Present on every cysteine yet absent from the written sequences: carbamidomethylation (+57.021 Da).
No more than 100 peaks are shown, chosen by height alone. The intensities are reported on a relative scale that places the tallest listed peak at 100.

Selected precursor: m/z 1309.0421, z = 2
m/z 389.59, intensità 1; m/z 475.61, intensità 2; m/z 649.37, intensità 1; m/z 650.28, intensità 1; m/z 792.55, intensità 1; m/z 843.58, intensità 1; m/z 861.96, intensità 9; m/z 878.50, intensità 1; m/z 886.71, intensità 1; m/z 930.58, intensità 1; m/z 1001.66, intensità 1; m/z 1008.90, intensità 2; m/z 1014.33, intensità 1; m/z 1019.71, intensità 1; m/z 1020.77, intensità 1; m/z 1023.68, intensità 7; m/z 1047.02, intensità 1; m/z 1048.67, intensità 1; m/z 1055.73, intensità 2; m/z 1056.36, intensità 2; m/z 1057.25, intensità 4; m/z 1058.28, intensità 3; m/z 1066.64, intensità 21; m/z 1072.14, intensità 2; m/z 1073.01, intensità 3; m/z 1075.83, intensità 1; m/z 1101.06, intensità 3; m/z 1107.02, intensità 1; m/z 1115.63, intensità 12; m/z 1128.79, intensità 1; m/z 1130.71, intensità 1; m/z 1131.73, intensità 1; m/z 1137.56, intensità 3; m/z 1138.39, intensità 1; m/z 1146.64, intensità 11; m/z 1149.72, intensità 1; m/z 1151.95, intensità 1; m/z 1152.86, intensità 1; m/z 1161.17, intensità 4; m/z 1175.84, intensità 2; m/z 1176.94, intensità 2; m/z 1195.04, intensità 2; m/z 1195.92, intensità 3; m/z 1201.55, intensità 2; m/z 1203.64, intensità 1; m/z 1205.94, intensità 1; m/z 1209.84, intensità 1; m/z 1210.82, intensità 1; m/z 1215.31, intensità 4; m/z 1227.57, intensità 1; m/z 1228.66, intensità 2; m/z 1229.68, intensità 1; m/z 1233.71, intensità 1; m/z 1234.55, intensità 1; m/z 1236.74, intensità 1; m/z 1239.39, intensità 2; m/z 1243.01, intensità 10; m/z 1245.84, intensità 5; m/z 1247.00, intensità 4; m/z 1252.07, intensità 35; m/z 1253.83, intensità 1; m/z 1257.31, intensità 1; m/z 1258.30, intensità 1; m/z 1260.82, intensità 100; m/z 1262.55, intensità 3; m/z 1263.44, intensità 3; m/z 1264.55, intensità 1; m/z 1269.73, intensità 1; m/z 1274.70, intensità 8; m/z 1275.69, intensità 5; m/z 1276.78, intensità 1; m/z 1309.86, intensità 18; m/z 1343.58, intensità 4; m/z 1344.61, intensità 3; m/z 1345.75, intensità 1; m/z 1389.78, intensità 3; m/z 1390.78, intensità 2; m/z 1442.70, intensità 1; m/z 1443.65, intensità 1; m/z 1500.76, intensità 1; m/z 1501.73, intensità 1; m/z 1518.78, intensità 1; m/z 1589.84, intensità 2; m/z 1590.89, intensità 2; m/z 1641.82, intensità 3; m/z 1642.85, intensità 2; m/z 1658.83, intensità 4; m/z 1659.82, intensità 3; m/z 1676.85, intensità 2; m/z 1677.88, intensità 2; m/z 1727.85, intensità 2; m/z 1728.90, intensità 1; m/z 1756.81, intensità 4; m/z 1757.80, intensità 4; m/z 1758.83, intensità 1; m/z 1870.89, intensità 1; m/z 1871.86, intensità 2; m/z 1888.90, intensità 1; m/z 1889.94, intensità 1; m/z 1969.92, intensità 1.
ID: AKCDSS[+79.9663]PDSAEDVRKVCQDCPL - 0.60; AKCDSSPDS[+79.9663]AEDVRKVCQDCPL - 0.25; AKCDS[+79.9663]SPDSAEDVRKVCQDCPL - 0.15
Precursor neutral mass: 2616.070 Da
Peak identities, assuming the first: [(1072.14, "y18^2"), (1274.70, "y10"), (1275.69, "y10 13C"), (1343.58, "b12"), (1389.78, "y11"), (1390.78, "y11 13C"), (1658.83, "y14-H2O"), (1727.85, "b16-H3PO4"), (1728.90, "b16-H3PO4 13C")]

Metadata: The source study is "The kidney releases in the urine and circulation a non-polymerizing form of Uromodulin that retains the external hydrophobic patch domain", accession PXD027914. Sample: Homo sapiens. The protease used was chymotrypsin. Which fragmentation method? CID. Fragment m/z values are accurate only to about 0.5.